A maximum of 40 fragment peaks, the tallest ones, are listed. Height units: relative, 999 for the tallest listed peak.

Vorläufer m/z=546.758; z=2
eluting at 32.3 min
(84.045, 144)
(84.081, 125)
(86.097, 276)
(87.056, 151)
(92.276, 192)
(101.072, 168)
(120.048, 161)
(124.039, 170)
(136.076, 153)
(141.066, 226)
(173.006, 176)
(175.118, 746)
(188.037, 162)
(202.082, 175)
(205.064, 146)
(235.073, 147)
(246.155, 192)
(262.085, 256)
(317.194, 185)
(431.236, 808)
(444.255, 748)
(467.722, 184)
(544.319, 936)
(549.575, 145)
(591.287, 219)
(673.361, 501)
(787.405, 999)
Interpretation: ASM(+15.99)NEINAAR, very high
Calculated monoisotopic mass: 1091.5030 Da
Explained intensity: 68%
Observed mass: 1091.501 Da
Fragment assignments:
- imm. E-H2O, 84.045
- imm. L/I, 86.097
- imm. N, 87.056
- b2-H2O, 141.066
- y1, 175.118
- internal SM(+15.99), 235.073
- y2, 246.155
- internal M(+15.99)N, 262.085
- y3, 317.194
- y4, 431.236
- y8 2+, 467.722
- y5, 544.319
- y6, 673.361
- y7, 787.405

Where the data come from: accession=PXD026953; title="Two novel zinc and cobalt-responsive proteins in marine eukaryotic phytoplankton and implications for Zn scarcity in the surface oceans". Log-phase biomass pooled from duplicate cultures; SDS/HEPES lysis, DTT/iodoacetamide, magnetic bead (SP3-like) cleanup, overnight trypsin digestion; reverse-phase LC-MS/MS on a Q Exactive, technical triplicate injections, spectral counting. Proteolytic enzyme: trypsin. Instrument = Q Exactive.